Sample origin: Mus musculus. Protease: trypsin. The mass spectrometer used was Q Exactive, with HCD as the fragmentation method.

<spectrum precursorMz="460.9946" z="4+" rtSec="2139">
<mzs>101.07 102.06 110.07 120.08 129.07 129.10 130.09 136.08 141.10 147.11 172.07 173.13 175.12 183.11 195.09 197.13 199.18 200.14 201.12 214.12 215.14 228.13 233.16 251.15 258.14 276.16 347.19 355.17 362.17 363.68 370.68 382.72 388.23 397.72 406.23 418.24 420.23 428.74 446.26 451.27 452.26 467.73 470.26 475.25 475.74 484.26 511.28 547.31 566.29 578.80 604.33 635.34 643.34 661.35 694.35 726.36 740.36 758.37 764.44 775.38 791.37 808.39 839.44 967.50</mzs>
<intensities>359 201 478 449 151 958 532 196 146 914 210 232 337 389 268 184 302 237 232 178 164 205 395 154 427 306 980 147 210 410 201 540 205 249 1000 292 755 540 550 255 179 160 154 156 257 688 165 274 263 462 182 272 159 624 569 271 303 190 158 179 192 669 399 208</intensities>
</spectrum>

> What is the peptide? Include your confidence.
KAHLM(ox)EIQVNGGTVAEK
Confidence in the match: confident
Not ruled out: none

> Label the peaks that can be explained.
- 347.19: y3
- 129.10: y1-H2O
- 147.11: y1
- 420.23: b7²⁺
- 484.26: b8²⁺
- 661.35: y7
- 446.26: y4
- 130.09: y1-NH3
- 110.07: immonium H
- 258.14: y2-H2O
- 363.68: b6²⁺
- 839.44: b7
- 183.11: b2-NH3
- 101.07: immonium Q
- 276.16: y2
- 547.31: y5
- 726.36: b6
- 475.74: b8-NH3²⁺
- 200.14: b2
- 173.13: int. TV-CO
- 201.12: int. TV
- 172.07: int. NG
- 967.50: b8
- 228.13: int. QV
- 102.06: immonium E
- 758.37: y8-NH3
- 604.33: y6
- 775.38: y8
- 214.12: int. VN
- 643.34: y7-H2O
- 475.25: b8-H2O²⁺
- 470.26: int. EIQV
- 251.15: int. HL
- 355.17: b6-NH3²⁺

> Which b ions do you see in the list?
b2, b6, b7 and b8.